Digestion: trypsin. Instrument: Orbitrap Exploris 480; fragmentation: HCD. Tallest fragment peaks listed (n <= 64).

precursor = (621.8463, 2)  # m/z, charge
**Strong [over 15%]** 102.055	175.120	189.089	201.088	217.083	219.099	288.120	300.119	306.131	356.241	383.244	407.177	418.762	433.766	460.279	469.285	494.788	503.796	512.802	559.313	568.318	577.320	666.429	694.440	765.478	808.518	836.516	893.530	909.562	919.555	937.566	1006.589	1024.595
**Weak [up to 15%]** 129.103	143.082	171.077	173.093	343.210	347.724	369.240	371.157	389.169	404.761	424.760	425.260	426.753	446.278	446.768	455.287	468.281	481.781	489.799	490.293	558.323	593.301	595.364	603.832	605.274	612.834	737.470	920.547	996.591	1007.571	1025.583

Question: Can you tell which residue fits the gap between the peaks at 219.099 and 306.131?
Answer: Spacing 87.032 -> serine (S), residue mass 87.032.

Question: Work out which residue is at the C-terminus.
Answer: Residue: alanine (A).

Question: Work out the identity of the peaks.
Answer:
102.055 immonium E
143.082 int. AA
171.077 int. TS-H2O
173.093 int. AT
189.089 int. TS
201.088 y(2)-H2O
217.083 int. SE
219.099 y(2)
288.120 y(3)-H2O
306.131 y(3)
347.724 b(7)++
356.241 b(3)
383.244 b(8)++
389.169 y(4)-H2O
407.177 y(4)
418.762 b(9)++
460.279 b(10)-H2O++
469.285 b(10)++
503.796 b(11)-H2O++
512.802 b(11)++
568.318 b(12)-H2O++
577.320 b(12)++
694.440 b(7)
765.478 b(8)
808.518 a(9)
836.516 b(9)
909.562 a(10)
919.555 b(10)-H2O
937.566 b(10)
1006.589 b(11)-H2O
1007.571 b(11)-NH3
1024.595 b(11)

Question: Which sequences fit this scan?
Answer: AKRPAAVAATSEA, 99%

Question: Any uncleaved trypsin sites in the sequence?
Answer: 1, located after K2.